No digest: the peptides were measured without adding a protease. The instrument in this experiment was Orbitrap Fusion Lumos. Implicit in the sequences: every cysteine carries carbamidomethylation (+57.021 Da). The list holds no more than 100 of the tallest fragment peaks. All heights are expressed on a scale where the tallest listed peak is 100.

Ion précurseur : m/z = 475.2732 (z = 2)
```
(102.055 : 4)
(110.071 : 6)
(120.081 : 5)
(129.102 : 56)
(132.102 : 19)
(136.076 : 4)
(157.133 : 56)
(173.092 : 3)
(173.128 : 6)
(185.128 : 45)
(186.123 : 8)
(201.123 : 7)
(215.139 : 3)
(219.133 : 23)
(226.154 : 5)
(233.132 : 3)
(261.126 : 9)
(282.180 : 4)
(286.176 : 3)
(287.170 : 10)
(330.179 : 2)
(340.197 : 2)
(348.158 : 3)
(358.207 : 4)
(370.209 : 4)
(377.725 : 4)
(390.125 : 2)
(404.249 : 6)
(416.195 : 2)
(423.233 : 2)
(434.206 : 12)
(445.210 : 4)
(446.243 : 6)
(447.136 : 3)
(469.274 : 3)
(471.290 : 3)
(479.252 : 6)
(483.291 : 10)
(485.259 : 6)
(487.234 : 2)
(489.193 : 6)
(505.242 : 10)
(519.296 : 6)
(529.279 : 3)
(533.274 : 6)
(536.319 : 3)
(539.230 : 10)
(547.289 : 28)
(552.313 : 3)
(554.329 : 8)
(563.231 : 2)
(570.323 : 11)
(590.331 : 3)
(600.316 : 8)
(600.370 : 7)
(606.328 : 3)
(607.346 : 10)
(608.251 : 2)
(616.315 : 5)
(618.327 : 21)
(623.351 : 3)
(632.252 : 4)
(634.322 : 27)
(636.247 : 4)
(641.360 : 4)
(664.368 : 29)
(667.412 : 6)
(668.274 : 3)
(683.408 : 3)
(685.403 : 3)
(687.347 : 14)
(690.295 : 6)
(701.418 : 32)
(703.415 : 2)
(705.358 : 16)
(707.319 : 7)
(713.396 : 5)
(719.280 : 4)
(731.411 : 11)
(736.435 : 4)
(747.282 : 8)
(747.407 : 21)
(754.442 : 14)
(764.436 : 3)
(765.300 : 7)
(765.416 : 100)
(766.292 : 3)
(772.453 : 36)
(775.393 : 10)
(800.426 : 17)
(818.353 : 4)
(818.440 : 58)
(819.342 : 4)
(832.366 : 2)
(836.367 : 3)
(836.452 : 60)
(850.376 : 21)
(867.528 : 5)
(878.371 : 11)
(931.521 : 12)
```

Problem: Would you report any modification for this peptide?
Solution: Yes, as follows: oxidation on M6.

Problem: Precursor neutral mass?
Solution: The expression (m/z − 1.00728) × 2 evaluates to 948.532 Da.

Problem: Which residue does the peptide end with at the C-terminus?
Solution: Leucine or isoleucine (L/I).

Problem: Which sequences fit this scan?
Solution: IATGKM[Oxidation]LSL
ID confidence: secure

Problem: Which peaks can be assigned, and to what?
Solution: 132.102 = y1, 157.133 = a2, 173.092 = int. AT, 185.128 = b2, 186.123 = int. GK, 201.123 = y2-H2O, 219.133 = y2, 233.132 = int. M[Oxidation]L-CO, 261.126 = int. M[Oxidation]L, 286.176 = b3, 287.170 = int. TGK, 348.158 = int. M[Oxidation]LS, 358.207 = int. ATGK, 434.206 = int. TGKM[Oxidation], 446.243 = int. GKM[Oxidation]L, 471.290 = b5, 479.252 = y4, 554.329 = b6-CH4SO, 590.331 = a6, 600.316 = b6-H2O, 600.370 = y6-CH4SO, 607.346 = y5, 618.327 = b6, 664.368 = y6, 667.412 = b7-CH4SO, 701.418 = y7-CH4SO, 703.415 = a7, 713.396 = b7-H2O, 731.411 = b7, 747.407 = y7-H2O, 754.442 = b8-CH4SO, 765.416 = y7, 772.453 = y8-CH4SO, 800.426 = b8-H2O, 818.440 = b8, 836.452 = y8